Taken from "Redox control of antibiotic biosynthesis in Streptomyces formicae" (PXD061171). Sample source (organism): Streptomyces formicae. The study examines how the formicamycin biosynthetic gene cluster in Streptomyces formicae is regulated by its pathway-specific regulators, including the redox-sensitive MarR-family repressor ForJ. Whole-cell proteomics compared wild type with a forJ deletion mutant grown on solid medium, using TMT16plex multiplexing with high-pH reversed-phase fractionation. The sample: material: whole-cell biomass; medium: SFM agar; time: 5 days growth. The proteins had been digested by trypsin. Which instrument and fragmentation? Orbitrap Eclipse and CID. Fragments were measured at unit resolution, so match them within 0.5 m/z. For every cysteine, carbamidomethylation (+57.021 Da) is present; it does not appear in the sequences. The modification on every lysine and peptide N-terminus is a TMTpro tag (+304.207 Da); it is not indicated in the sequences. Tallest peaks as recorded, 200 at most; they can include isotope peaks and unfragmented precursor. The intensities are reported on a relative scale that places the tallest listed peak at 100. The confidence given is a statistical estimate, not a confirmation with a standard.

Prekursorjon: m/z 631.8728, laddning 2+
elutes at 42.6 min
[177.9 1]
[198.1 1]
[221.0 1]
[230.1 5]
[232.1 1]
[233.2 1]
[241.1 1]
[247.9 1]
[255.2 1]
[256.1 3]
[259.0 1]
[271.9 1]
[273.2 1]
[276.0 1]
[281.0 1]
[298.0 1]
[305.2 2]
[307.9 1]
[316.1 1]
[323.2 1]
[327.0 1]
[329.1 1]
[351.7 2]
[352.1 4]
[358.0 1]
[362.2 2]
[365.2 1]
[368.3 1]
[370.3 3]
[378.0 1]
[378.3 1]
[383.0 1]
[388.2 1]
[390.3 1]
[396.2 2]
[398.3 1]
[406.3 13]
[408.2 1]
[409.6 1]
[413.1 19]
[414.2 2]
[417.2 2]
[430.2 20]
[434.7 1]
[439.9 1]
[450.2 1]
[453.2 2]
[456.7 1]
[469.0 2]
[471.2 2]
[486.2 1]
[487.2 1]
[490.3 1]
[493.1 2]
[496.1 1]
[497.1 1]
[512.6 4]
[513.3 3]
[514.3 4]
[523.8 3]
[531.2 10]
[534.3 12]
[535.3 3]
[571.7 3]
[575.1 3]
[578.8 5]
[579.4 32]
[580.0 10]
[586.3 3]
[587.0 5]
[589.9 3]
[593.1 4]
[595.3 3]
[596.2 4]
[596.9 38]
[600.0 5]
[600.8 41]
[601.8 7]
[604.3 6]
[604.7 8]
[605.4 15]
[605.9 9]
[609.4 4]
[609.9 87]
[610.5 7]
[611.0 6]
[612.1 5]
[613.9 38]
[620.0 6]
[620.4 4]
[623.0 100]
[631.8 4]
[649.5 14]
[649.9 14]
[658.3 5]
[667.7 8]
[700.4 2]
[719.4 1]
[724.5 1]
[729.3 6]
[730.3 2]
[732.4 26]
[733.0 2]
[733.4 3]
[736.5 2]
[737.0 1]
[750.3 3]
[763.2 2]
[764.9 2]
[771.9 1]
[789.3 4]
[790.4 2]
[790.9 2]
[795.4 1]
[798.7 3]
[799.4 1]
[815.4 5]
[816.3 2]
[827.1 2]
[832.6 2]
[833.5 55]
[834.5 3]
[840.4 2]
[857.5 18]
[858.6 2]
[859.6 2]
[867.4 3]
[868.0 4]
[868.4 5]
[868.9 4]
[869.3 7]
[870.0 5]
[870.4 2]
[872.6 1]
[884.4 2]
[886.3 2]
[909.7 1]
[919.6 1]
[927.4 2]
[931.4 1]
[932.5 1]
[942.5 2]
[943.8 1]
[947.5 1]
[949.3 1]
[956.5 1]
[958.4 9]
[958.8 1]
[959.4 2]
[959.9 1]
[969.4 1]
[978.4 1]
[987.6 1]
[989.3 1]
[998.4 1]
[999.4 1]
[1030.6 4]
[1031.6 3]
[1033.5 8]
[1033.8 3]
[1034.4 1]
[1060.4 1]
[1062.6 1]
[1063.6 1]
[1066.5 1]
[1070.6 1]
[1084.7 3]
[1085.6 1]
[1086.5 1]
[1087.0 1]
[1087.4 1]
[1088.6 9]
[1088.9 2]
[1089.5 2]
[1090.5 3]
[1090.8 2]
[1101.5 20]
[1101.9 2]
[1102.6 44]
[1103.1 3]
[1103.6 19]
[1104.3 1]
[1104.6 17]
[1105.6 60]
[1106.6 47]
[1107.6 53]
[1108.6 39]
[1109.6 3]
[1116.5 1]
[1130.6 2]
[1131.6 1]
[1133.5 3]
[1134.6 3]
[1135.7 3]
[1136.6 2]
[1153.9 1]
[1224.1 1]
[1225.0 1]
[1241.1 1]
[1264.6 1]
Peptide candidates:
* TQVVTPGTR | 0.98
Mods: only the fixed ones
Chemical formula: C48[13C]7H96N14[15N]2O17
Precursor mass error: -0.4 ppm
Order taken from the database: P6-T8
Fragment ions:
- y4+, 430.2
- y5+ +T, 531.2
- y7+ +VV, 729.3
- y8+ +Q, 857.5
- b1+ +T, 406.3
- b2+ +Q, 534.3
- b4+ +VV, 732.4
- b5+ +T, 833.5
- b8+ +PGT, 1088.6
- y4-NH3+, 413.1
- y5-H2O+, 513.3
- y5-NH3+, 514.3
- b5-H2O+, 815.4
- a3+, 605.4
- prec-H2O++, 623.0
- y4-NH3+ 13C, 414.2
- b2+ 13C, 535.3
- y7+ 13C, 730.3
- b5-H2O+ 13C, 816.3
- b5+ 13C, 834.5
- y8+ 13C, 858.6